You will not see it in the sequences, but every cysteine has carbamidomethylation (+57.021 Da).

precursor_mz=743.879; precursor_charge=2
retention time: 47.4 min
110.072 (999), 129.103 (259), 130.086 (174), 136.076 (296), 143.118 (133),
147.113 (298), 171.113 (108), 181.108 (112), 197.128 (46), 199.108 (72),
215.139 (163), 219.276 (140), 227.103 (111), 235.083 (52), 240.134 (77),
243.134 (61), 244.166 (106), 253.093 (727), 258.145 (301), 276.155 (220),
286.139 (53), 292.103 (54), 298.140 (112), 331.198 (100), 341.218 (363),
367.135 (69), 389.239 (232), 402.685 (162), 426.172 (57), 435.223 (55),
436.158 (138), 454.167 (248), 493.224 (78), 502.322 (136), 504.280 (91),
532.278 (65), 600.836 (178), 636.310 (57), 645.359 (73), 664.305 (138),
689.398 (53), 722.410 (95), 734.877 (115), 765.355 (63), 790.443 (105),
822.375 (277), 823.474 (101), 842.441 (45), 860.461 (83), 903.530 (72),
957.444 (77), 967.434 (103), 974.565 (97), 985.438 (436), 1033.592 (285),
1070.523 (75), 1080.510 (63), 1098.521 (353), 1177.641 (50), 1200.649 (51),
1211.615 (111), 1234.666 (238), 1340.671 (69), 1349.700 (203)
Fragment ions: imm H (110.07), y1-18 (129.10), y1-17 (130.09), imm Y (136.08), y1 (147.11), int. IT-18 (197.13), int. IT (215.14), b2-18 (235.08), int. IE (243.13), b2 (253.09), y2-18 (258.15), y2 (276.16), b3-18 (292.10), b4 (367.14), y3 (389.24), b9-18^2 (402.69), a5 (426.17), int. ITGY (435.22), b5-18 (436.16), b5 (454.17), b10^2 (493.22), y4 (502.32), int. PITGY (532.28), a7 (636.31), int. PITGYI (645.36), b7 (664.31), y6 (722.41), parent-18^2 (734.88), b8 (765.36), b9 (822.38), a10 (957.44), b10-18 (967.43), b10 (985.44), y9 (1033.59), a11 (1070.52), b11-18 (1080.51), b11 (1098.52), y11 (1177.64), b12 (1211.62), y12 (1234.67), y13 (1349.70)
Assignment: HDGGSPITGYIIEK
Match confidence: 99%
Modified residues: none; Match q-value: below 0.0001; Protein's organism: Drosophila melanogaster; Precursor neutral mass: 1485.743 Da; Residues the ladder does not order: P6-I7
Further peaks fit a co-eluting peptide: GLDPEALTGKYPPK, 2+, precursor 743.40. Ions: b2 (171.11), y2 (244.17), b3 (286.14), y3 (341.22), y4 (504.28), y6 (689.40), y7 (790.44), y8 (903.53), y9 (974.57)

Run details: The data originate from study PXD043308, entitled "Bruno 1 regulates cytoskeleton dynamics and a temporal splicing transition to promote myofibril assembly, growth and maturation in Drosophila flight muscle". Sampled organism(s): Drosophila melanogaster. Conditions of this sample: material: flight muscle. The sample was digested using trypsin. The mass spectrometer used was Q Exactive HF, with HCD as the fragmentation method.